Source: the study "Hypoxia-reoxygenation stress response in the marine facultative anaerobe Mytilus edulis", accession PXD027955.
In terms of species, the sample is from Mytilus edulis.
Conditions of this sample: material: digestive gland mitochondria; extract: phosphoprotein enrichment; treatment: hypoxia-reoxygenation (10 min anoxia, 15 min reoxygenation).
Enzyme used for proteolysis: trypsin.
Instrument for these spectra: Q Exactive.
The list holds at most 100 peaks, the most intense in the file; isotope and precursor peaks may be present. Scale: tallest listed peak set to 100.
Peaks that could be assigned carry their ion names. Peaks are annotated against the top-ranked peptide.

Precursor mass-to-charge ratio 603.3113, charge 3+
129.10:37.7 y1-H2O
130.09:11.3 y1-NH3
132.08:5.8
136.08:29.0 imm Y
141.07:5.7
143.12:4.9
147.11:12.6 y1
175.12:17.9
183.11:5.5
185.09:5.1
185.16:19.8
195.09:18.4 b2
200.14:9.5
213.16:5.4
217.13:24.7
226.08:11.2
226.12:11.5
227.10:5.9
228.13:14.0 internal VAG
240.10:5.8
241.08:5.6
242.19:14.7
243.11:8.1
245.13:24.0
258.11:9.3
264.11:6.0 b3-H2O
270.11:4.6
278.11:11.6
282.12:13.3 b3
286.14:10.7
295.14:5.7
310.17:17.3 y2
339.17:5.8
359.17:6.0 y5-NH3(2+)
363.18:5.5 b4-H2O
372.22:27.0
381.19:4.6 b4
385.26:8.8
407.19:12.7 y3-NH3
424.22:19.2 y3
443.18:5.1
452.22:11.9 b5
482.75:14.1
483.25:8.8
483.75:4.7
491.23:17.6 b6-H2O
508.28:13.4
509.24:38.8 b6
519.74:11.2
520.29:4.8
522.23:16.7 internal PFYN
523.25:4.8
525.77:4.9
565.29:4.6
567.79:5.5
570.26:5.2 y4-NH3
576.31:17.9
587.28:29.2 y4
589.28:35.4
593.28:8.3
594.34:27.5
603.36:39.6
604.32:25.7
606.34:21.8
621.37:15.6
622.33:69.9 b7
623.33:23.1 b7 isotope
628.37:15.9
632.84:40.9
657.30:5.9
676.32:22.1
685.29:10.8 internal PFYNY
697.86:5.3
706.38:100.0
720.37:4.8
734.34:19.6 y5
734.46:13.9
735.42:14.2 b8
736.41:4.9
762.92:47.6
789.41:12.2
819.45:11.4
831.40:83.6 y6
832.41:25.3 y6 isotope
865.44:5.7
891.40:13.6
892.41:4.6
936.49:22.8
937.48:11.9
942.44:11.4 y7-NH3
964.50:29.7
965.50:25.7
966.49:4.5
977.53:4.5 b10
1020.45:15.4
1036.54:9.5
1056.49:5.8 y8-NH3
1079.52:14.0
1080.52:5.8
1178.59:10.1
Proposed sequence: GHSVAGIINQPFYNYK (0.99)
Modifications: none | Elemental formula: C84H122N22O23 | Share of listed intensity explained: 37% | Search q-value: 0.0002 | Protein: 3'(2'),5'-bisphosphate nucleotidase 1 (MEDL_40143, A0A8S3TD23) | Protein positions: 143-158 | Measured neutral mass: 1806.912 Da